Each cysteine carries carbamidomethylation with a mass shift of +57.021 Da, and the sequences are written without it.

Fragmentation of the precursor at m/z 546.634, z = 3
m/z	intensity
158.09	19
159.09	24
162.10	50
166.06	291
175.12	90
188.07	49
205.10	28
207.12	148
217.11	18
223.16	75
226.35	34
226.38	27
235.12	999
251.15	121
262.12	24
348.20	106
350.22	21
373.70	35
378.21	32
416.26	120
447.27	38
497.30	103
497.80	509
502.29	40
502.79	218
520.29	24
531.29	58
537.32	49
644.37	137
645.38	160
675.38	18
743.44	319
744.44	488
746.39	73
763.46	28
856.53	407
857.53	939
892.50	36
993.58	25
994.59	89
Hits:
1) LLRPPWEPETMLR: 90%
Mods: none
Chemical formula: C75H120N20O19S
Calculated mass: 1636.8759 Da
Matched intensity: 5%
Bonds covered: 4 of 12
From protein: Protein capicua homolog (CIC, Q96RK0)
Location: 338-350
Organism: Homo sapiens
Measured neutral mass: 1636.880 Da
Fragment assignments: 175.12 is y1, 746.39 is y6, 892.50 is b7, 373.70 is y6++, 763.46 is b6, 159.09 is imm(W), 520.29 is y4, 158.09 is y1-NH3

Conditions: Biological source: Homo sapiens. Sample details: strain: MCF7; material: cells; extract: pan-14-3-3 immunoprecipitation. Protease used: trypsin. Run on Orbitrap Exploris 480, fragmented with HCD.